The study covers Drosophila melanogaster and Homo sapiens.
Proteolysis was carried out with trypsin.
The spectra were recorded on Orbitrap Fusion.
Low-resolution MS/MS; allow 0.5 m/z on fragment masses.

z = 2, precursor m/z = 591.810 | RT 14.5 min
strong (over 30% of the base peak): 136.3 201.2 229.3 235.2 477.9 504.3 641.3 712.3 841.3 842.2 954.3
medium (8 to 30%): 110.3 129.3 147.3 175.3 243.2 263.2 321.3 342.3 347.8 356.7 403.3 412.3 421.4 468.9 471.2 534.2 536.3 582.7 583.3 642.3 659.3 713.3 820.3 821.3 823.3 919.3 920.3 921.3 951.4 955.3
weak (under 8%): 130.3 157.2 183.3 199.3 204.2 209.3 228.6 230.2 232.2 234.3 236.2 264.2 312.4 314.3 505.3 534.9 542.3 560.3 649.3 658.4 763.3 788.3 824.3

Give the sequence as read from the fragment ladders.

Precursor m/z = 591.810, charge = 2+, neutral mass = 1181.605 Da.

y ions read from the C-terminal end; the starting point is water plus a proton (19.018):
y1 175.3: +156.3 = R
y3 403.3: +228.0 = maybe D + L/I, or E + V, or M + P, or N + N; order not shown
y4 504.3: +101.0 = T
y5 641.3: +137.0 = H
y6 712.3: +71.0 = A
y7 841.3: +129.0 = E
y8 954.3: +113.0 = L/I
Beyond the last y ion, up to the whole peptide (MH+): 228.3 = maybe D + L/I, or E + V, or M + P, or N + N; order not shown

The b-ion series, read from the N-terminus, with a start of 1.007 (one proton):
b2 229.3: +228.3 = maybe D + L/I, or E + V, or M + P, or N + N; order not shown
b3 342.3: +113.0 = L/I
b4 471.2: +128.9 = E
b5 542.3: +71.1 = A

So far the sequence reads (228.3 Da)LEAHT(228.0 Da)R, with masses in place of the unread parts. Read L as L or I.

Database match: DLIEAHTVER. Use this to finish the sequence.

The gap of 228.3 is DL, calculated 228.111.
The gap of 228.0 is VE, calculated 228.111.
The peptide's calculated mass is 1181.604 Da.

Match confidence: confident, 99%
Annotated peaks:
y1	175.3
y3	403.3
y4	504.3
y5	641.3
y5^2	321.3
y6	712.3
y6^2	356.7
y7	841.3
y7^2	421.4
y8	954.3
y8^2	477.9
y9^2	534.2
b2	229.3
b3	342.3
b4	471.2
b5	542.3
y7-H2O	823.3
a2	201.2
a3	314.3
prec-H2O^2	582.7
y4 13C	505.3
y5 13C	642.3
y6 13C	713.3
y7 13C	842.2
y8 13C	955.3